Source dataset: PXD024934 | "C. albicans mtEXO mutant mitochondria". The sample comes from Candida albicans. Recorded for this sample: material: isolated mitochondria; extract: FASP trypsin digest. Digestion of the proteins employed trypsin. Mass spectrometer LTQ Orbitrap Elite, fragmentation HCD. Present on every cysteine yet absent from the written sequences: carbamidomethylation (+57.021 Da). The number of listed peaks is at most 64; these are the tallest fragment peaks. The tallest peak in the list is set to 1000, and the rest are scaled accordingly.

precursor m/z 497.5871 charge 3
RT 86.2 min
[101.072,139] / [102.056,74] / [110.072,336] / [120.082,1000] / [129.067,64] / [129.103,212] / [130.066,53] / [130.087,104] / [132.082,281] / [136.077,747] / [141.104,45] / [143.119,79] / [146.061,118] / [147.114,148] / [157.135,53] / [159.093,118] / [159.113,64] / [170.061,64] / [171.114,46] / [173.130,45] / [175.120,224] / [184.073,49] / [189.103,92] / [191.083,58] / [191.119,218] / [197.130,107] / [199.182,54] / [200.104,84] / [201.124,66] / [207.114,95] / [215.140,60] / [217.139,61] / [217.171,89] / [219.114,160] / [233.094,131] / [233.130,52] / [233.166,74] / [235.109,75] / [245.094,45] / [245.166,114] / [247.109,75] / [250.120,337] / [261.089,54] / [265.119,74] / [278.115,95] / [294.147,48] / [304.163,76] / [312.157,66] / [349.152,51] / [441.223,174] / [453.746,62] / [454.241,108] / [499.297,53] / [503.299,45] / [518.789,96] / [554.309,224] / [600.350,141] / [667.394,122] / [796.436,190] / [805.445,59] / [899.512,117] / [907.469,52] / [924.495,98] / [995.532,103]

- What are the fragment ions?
  immonium Q = 101.072 | immonium E = 102.056 | immonium H = 110.072 | immonium F = 120.082 | immonium Y = 136.077 | y1 = 175.120 | AF-28 internal = 191.119 | AQ internal = 200.104 | YA-28 internal = 207.114 | AF internal = 219.114 | YA internal = 235.109 | a2 = 250.120 | b2-17 = 261.089 | b2 = 278.115 | y2 = 304.163 | b3 = 349.152 | y3 = 441.223 | y7-18^2+ = 453.746 | y7-17^2+ = 454.241 | y4 = 554.309 | y5 = 667.394 | y6 = 796.436 | y7-17 = 907.469 | y7 = 924.495 | y8 = 995.532

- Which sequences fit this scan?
  NYAFAQEILHER
Probability correct: 0.99

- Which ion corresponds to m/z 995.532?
  Ion: y8. m/z: 995.532. Corresponds to the last 8 residues (AQEILHER), charge 1+.

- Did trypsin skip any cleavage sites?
  No missed cleavages.